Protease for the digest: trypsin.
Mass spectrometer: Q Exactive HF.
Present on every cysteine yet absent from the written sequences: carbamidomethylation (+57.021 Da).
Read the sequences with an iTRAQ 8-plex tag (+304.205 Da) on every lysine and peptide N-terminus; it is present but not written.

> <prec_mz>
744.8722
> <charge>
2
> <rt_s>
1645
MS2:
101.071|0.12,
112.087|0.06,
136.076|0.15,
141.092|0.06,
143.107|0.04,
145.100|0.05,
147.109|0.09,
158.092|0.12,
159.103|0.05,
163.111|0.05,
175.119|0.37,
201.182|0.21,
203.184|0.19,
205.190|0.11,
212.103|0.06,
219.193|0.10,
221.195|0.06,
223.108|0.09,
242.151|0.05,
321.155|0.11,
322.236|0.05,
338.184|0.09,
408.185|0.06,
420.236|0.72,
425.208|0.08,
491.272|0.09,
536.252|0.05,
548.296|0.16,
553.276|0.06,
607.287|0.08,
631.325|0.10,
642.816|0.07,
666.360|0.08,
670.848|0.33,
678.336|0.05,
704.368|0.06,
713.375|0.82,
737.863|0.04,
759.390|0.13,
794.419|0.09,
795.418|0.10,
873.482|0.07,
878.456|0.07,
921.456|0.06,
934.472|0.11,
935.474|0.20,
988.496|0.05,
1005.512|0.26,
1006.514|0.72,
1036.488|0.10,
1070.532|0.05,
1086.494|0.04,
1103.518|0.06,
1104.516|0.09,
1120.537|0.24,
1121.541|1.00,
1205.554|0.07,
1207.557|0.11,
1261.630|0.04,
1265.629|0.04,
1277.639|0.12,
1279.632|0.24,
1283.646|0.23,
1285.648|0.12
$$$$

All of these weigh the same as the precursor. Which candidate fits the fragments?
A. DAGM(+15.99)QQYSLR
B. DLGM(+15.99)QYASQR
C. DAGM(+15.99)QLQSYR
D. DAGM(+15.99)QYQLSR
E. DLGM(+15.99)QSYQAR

C, i.e. DAGM(+15.99)QLQSYR. The matched b and y ions number 6 for A, 2 for B, 9 for C, 6 for D and 2 for E.

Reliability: 99%
Fragment annotation:
101.071	imm Q
112.087	imm R-NH3
136.076	imm Y
158.092	y1-NH3
175.119	y1
321.155	y2-NH3
338.184	y2
408.185	y3-NH3
420.236	b1
425.208	y3
491.272	b2
536.252	y4-NH3
548.296	b3
553.276	y4
666.360	y5
759.390	b5-CH4SO
794.419	y6
934.472	y8-CH4SO
1005.512	y9-CH4SO